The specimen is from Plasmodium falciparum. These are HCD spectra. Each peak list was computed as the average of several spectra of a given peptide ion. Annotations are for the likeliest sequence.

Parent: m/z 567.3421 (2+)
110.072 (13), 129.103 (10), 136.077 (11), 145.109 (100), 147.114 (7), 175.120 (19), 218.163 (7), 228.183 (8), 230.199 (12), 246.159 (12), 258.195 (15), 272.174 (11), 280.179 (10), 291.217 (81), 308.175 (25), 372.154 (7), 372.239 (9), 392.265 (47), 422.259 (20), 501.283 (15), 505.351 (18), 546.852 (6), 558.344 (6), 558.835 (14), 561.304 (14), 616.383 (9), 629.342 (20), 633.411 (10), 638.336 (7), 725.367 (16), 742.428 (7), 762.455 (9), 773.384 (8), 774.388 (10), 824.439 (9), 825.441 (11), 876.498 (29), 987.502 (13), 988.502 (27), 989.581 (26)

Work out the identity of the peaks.
145.109 tag ion
230.199 a1
258.195 b1
291.217 y1
372.154 internal NEQ
372.239 b2
392.265 y2
501.283 b3
505.351 y3
558.344 precursor-H2O²⁺
558.835 precursor-NH3²⁺
616.383 y4-NH3
629.342 b4
633.411 y4
742.428 b5
762.455 y5
876.498 y6

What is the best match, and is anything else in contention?
[+144.1021]-INEQITK[+144.1021]
Match confidence: almost certain, 99%